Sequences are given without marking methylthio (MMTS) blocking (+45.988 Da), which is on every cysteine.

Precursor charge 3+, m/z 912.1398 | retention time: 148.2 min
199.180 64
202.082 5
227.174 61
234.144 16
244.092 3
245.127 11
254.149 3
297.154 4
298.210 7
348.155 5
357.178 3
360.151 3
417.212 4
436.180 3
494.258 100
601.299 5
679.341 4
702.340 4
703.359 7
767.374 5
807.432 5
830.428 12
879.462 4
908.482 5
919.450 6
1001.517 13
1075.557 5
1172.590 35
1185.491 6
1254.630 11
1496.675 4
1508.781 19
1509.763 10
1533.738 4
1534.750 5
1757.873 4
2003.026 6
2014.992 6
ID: ILASSNFPFLNETKPGVYYVPYSK (confidence 90%)
Calculated monoisotopic mass: 2733.4054 Da
Error: -2.9 ppm
Backbone bonds with an ion: 10 of 23
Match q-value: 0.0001
Source protein: DNA-directed RNA polymerase III subunit RPC3 (RPC82, P32349)
Location: 459-482
Protein's organism: Saccharomyces cerevisiae
Order not fixed by the main ion series: S4-F7, L10-K14, G16-V17, Y18-V20, P21-Y22, S23-K24
Assigned peaks:
494.258	y4
199.180	a2
227.174	b2
1172.590	y10
234.144	y2
1001.517	y17²⁺
830.428	b8
245.127	int(FP)
1254.630	y22²⁺
298.210	b3
919.450	y7
601.299	int(PFLNE)
908.482	b17²⁺
1075.557	y9
348.155	int(PYS)
202.082	int(SN)
679.341	int(PGVYYV)
879.462	y15²⁺
702.340	int(PFLNET)
417.212	int(PGVY)
436.180	int(SSNF)
360.151	int(ASSN)
244.092	int(NE)
357.178	int(LNE)
254.149	int(PGV)

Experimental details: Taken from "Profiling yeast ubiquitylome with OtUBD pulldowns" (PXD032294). The sample analysed here came from Saccharomyces cerevisiae. Protease for the digest: trypsin. Acquired on Q Exactive.